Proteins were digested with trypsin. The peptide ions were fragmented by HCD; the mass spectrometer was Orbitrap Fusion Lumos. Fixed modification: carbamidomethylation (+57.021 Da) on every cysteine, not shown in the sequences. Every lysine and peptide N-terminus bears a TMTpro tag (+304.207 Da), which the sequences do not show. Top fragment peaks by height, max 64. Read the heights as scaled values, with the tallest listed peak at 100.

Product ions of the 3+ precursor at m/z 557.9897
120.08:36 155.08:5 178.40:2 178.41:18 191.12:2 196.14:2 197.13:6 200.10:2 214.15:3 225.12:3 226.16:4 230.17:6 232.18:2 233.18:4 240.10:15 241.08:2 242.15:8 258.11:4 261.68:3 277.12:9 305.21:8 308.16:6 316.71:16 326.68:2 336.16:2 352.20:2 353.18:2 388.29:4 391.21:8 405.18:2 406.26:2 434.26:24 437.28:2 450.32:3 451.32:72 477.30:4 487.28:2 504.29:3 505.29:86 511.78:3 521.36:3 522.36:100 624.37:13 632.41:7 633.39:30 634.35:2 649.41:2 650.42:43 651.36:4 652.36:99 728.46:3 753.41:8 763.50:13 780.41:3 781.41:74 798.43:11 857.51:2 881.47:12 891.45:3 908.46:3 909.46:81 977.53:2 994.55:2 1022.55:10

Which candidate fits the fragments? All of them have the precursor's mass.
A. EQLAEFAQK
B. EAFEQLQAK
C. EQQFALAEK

It is B, EAFEQLQAK.

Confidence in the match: 0.99
Peak labels:
m/z 451.32: y1 +K
m/z 226.16: y1 2+
m/z 522.36: y2 +A
m/z 261.68: y2 2+
m/z 650.42: y3 +Q
m/z 763.50: y4 +L
m/z 434.26: b1 +E
m/z 505.29: b2 +A
m/z 652.36: b3 +F
m/z 781.41: b4 +E
m/z 909.46: b5 +Q
m/z 1022.55: b6 +L
m/z 632.41: y3-H2O
m/z 633.39: y3-NH3
m/z 487.28: b2-H2O
m/z 634.35: b3-H2O
m/z 891.45: b5-H2O
m/z 406.26: a1
m/z 477.30: a2
m/z 624.37: a3
m/z 753.41: a4
m/z 881.47: a5
m/z 994.55: a6
m/z 200.10: internal QA
m/z 214.15: internal QL-CO
m/z 240.10: internal EQ-H2O
m/z 242.15: internal QL
m/z 258.11: internal EQ
m/z 277.12: internal FE
m/z 405.18: internal FEQ
m/z 120.08: immonium F
m/z 305.21: tag ion